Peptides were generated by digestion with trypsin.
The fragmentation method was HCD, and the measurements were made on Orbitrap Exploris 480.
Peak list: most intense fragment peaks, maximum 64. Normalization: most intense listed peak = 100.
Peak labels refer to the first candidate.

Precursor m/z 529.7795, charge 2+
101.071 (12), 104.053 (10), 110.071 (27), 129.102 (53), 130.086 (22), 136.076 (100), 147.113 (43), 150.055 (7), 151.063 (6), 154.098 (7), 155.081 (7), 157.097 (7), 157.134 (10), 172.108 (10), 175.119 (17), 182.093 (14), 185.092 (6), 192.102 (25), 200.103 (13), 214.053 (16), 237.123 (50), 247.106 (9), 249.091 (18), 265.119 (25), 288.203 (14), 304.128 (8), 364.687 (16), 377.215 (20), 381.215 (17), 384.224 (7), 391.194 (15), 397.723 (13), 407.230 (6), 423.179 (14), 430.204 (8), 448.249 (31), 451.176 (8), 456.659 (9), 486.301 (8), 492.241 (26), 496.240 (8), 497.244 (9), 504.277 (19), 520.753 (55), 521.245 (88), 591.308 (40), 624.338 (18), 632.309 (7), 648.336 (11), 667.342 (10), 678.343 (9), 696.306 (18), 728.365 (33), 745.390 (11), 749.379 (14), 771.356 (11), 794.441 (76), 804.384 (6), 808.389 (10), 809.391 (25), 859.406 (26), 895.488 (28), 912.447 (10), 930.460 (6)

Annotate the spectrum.
y1-H2O (129.102) | y1-NH3 (130.086) | immonium Y (136.076) | y1 (147.113) | a2 (237.123) | b2-H2O (247.106) | b2 (265.119) | b3-H2O (304.128) | y3 (381.215) | y7 2+ (397.723) | y8 2+ (448.249) | y4 (496.240) | y5 (624.338) | b6 (678.343) | b7 (749.379) | y7 (794.441) | y8 (895.488) | b8 (912.447)

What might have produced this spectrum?
  YTGLKDAYK [99%]

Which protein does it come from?
CTP synthase (pyrG, Q1MGC4, Rhizobium johnstonii), residues 298 to 306; number of other genes with the same peptide: 1.

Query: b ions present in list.
b2, b6, b7 and b8.

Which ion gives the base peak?
You are looking at immonium Y at m/z 136.076, which corresponds to the immonium ion of tyrosine.